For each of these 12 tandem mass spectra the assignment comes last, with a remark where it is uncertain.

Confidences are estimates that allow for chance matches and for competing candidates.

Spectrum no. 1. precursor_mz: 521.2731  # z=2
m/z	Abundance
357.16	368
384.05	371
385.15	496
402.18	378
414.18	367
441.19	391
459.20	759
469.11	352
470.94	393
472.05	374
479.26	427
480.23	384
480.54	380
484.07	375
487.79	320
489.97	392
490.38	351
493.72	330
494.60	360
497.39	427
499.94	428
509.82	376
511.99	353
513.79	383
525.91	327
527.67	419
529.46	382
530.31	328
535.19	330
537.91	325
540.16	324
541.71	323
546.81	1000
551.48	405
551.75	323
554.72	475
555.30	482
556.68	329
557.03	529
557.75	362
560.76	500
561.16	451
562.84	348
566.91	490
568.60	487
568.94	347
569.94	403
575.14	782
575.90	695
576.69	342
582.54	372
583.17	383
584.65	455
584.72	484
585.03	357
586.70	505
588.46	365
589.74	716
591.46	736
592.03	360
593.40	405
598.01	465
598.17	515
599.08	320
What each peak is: none made
Leading candidate: no confident match

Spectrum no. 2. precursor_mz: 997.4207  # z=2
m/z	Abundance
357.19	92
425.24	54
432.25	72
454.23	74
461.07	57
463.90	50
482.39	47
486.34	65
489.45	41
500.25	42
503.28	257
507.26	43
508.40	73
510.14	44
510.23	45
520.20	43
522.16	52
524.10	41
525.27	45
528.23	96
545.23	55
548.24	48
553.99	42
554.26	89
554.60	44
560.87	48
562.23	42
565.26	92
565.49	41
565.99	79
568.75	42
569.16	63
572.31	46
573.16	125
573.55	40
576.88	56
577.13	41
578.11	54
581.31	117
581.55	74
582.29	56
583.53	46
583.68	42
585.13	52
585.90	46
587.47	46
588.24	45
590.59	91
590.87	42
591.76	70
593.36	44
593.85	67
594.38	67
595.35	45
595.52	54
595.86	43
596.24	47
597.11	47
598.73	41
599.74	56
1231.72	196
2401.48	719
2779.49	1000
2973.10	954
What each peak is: none made
Leading candidate: unknown

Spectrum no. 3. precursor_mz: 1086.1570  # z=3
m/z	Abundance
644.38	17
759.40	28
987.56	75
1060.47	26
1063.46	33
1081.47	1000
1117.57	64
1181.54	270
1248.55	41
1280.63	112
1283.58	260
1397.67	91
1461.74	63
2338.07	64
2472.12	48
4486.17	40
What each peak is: 644.38 (y6), 759.40 (y7), 1117.57 (y10), 1280.63 (y11)
Leading candidate: APSAGLWEGQTDEDEMGTTYNMIDAVLEGR [toss-up, 60%]; else another sequence or form [toss-up, 40%]

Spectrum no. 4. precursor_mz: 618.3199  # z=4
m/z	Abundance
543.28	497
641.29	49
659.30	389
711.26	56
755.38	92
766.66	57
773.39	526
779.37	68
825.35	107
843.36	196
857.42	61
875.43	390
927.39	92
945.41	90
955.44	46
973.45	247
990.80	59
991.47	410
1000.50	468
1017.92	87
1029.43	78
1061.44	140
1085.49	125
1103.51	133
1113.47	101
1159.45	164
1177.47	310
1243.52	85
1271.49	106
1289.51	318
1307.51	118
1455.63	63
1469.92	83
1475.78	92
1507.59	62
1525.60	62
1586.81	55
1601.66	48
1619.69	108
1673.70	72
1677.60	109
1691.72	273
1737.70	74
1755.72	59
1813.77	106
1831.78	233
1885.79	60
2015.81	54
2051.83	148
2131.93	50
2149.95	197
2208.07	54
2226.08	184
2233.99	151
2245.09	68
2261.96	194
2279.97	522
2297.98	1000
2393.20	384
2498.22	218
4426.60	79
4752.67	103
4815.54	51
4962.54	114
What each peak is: 1000.50 (y9), 1475.78 (y13), 2226.08 (y21-H2O), 779.37 (b8-H2O)
Leading candidate: IIGSHSDSPTFSIKPNAEIEAEK [toss-up, 60%]; else another sequence or form [toss-up, 40%]

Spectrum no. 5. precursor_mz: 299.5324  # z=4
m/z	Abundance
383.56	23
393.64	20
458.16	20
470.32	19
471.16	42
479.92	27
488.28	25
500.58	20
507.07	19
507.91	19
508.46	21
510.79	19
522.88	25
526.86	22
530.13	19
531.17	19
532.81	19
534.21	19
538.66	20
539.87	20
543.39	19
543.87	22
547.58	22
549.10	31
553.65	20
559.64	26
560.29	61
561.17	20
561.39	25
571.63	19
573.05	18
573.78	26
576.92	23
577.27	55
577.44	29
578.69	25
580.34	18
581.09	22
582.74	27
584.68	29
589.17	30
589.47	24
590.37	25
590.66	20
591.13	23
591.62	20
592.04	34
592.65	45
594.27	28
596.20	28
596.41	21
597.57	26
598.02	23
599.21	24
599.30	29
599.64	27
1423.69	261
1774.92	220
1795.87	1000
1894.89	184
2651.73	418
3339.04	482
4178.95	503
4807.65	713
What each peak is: none made
Leading candidate: unassigned

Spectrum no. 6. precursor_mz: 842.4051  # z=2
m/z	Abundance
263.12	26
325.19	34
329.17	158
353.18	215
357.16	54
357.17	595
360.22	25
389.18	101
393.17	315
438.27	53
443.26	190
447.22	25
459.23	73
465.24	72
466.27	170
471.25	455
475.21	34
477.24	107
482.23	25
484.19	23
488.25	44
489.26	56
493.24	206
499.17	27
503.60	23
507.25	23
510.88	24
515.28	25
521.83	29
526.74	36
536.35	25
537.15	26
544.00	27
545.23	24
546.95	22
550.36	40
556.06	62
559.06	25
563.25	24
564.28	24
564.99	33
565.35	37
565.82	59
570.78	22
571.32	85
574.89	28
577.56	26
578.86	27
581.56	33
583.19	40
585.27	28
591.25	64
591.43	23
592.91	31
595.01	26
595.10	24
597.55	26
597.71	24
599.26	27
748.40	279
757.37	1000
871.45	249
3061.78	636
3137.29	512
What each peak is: none made
Leading candidate: no reliable match

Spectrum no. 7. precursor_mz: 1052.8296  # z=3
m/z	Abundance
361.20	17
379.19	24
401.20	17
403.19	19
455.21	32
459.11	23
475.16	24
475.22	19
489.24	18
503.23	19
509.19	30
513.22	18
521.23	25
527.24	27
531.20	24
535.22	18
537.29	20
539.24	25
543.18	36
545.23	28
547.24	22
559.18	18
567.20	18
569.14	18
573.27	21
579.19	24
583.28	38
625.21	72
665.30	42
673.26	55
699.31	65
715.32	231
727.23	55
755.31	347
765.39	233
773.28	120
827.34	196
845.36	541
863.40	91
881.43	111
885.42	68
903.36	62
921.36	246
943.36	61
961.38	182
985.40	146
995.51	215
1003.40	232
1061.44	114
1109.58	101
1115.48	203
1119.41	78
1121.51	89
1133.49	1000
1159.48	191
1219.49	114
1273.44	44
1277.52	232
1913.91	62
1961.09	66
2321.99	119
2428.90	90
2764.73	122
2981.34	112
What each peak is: none made
Leading candidate: unknown

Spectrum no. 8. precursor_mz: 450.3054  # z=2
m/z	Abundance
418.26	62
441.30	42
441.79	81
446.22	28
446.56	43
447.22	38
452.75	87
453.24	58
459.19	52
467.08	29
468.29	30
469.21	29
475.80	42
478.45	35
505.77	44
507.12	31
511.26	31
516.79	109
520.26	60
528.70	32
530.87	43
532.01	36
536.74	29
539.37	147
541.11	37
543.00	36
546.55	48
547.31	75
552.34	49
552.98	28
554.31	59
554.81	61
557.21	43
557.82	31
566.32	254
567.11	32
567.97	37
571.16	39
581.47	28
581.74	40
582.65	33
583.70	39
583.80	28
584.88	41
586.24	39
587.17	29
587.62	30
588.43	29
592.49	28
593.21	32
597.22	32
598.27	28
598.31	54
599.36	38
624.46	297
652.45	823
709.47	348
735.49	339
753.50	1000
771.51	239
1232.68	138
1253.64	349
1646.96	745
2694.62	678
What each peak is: 418.26 (y4), 539.37 (b5), 652.45 (b6), 753.50 (b7), 735.49 (b7-H2O), 624.46 (a6), 441.30 (parent-H2O(2+)), 441.79 (parent-NH3(2+))
Leading candidate: RVLLGITK [toss-up, 60%]; else another sequence or form [toss-up, 40%]

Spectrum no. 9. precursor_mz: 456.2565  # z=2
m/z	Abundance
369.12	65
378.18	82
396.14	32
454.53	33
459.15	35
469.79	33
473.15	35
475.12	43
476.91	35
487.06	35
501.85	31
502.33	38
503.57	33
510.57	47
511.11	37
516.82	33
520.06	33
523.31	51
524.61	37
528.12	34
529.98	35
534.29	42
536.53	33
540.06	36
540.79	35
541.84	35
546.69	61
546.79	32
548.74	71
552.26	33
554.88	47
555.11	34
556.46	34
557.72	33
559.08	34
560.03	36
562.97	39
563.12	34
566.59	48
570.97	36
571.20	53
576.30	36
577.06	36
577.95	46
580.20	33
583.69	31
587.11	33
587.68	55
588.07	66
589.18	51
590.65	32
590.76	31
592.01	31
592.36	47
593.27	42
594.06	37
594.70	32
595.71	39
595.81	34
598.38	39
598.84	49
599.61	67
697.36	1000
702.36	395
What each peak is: none made
Leading candidate: no peptide assigned

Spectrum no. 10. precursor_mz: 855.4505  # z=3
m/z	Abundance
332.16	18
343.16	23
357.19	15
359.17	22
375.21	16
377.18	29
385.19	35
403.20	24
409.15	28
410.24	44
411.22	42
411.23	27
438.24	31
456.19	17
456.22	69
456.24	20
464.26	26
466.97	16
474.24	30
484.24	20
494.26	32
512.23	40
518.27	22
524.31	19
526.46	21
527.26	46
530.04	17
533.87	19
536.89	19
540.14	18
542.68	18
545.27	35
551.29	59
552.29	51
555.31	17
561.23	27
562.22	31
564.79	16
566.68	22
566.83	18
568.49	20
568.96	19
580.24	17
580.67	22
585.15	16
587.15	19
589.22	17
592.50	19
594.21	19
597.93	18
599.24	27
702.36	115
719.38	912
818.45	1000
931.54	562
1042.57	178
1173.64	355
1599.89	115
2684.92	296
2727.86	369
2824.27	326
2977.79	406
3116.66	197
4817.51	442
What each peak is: 464.26 (y4), 551.29 (y5), 719.38 (y7), 818.45 (y8), 931.54 (y9), 1173.64 (y11), 702.36 (y7-NH3), 1042.57 (y10-NH3), 512.23 (b5-NH3), 343.16 (internal-LGGD), 377.18 (internal-VNY), 403.20 (internal-PASF), 409.15 (internal-NYM), 456.24 (internal-DLIN), 474.24 (internal-PASFA), 545.27 (internal-PASFAA)
Leading candidate: LSDVNYMLGGDLINQIVPASFAAR [very likely, 90%]
Mods: none; Chemical formula: C114H182N30O35S; Calculated mass: 2563.3105 Da; Source protein: Stage V sporulation protein AD (spoVAD, Q189X1)

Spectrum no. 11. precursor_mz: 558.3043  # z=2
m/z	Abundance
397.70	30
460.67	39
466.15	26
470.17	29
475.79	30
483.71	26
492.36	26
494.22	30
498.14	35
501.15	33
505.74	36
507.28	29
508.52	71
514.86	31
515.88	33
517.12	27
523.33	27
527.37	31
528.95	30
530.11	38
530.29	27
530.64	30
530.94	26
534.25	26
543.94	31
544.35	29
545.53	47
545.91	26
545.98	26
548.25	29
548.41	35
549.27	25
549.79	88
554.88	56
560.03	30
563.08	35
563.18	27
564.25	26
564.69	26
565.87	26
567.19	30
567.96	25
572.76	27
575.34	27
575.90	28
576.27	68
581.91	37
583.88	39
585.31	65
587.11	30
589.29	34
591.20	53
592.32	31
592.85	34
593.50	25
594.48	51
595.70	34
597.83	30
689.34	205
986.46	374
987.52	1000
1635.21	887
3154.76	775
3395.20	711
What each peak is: 576.27 (y5), 689.34 (y6), 987.52 (y9), 523.33 (b5-NH3), 549.79 (parent-NH3(2+))
Leading candidate: KGIQIGENEK [long shot, 35%]; else another sequence or form [likely, 65%]

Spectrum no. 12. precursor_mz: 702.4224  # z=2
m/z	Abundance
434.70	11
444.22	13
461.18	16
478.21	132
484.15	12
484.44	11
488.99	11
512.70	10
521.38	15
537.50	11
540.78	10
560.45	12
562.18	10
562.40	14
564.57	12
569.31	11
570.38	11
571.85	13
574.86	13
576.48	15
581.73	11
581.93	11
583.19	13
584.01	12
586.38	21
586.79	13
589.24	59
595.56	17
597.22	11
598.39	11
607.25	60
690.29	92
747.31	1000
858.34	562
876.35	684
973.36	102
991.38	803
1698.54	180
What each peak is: none made
Leading candidate: no peptide assigned

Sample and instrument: Sample organism: Clostridioides difficile 630. The study compares the proteomes of Peptoclostridium difficile vegetative cells and spores. 15N-labelled vegetative cells are mixed with unlabelled spores for relative quantification of proteins shared or specific to each cell form. Sample conditions: strain: 630; method: 15N metabolic labelling; ZIC-HILIC fractionation; nanoLC FT-ICR MS/MS. Peptides were generated by digestion with trypsin.